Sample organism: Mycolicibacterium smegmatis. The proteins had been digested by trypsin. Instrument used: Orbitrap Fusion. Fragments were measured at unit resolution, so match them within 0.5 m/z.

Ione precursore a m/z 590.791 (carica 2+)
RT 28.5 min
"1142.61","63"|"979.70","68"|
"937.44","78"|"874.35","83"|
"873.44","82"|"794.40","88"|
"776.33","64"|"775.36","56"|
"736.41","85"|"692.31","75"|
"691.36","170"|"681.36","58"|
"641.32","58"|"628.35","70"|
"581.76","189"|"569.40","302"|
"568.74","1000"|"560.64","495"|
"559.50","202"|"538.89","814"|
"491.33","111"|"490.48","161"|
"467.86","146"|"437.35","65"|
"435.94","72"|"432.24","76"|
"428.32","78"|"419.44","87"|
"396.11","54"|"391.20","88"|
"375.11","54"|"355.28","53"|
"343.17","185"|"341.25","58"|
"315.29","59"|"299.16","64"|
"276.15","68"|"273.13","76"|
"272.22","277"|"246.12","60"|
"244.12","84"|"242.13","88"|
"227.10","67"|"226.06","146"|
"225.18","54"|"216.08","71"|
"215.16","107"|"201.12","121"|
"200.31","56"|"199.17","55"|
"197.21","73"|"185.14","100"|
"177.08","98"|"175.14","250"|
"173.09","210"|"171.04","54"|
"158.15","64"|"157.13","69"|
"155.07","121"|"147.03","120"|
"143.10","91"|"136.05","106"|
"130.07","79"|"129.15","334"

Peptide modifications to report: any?
Yes, carbamidomethylation on C4.

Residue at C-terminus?
Residue: arginine (R).

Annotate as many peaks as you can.
  175.14 y1
  246.12 y2
  490.48 y4
  937.44 y7
  173.09 b2
  244.12 b3
  691.36 b6
  157.13 y1-H2O
  155.07 b2-H2O
  226.06 b3-H2O
  581.76 precursor-H2O++
  692.31 b6 isotope

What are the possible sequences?
ATAC[+57.0215]RMLMAR
Confidence: 0.99

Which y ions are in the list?
y1, y2, y4 and y7.

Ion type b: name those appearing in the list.
b2, b3 and b6.

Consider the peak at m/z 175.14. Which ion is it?
At m/z 175.14 the ion is y1, which denotes the last residue (R), charge 1+.

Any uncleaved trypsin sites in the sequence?
The number of missed sites is 1: after R5.